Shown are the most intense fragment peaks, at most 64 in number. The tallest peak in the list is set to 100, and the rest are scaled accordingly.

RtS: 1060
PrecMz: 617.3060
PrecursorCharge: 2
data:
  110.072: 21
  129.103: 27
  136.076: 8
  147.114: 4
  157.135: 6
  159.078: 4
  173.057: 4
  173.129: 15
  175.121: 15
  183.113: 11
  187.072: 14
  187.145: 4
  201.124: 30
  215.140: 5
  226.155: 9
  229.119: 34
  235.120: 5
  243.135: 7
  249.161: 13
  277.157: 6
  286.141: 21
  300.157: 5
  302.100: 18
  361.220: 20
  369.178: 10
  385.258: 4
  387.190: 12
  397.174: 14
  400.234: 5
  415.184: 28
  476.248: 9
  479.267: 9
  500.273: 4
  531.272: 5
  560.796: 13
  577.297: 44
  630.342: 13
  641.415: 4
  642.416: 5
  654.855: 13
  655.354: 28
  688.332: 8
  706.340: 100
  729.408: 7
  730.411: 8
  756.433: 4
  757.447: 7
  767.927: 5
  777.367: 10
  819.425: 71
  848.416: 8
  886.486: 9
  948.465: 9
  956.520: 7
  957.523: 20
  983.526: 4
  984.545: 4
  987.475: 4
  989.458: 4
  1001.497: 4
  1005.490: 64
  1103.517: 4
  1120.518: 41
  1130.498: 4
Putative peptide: LDGEIETDSVR, very high
Chemical formula: C50H84N14O22
Theoretical neutral mass: 1232.5885 Da
Precursor error: +7.3 ppm
Cleavages seen: 9 of 10
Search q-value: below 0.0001
Neutral mass: 1232.597 Da
Fragment annotation: 175.121 y(1); 361.220 y(3); 476.248 y(4); 577.297 y(5); 706.340 y(6); 819.425 y(7); 948.465 y(8); 1005.490 y(9); 1120.518 y(10); 229.119 b(2); 286.141 b(3); 415.184 b(4); 688.332 y(6)-18; 987.475 y(9)-18; 397.174 b(4)-18; 201.124 a(2); 387.190 a(4); 159.078 int GE-28; 173.057 int DG; 187.072 int GE; 215.140 int EI-28; 243.135 int EI; 300.157 int GEI; 302.100 int DGE
Another precursor seems to contribute: SLDPKPVSASHVVMPQR, 3+, precursor 616.67. Ions: 400.234 y(3); 531.272 y(4); 630.342 y(5); 729.408 y(6)

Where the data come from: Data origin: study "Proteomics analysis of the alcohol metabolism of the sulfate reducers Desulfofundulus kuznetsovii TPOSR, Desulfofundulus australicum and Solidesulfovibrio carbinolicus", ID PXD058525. Enzymatic digestion was performed using trypsin. These are HCD spectra acquired on Orbitrap Exploris 480.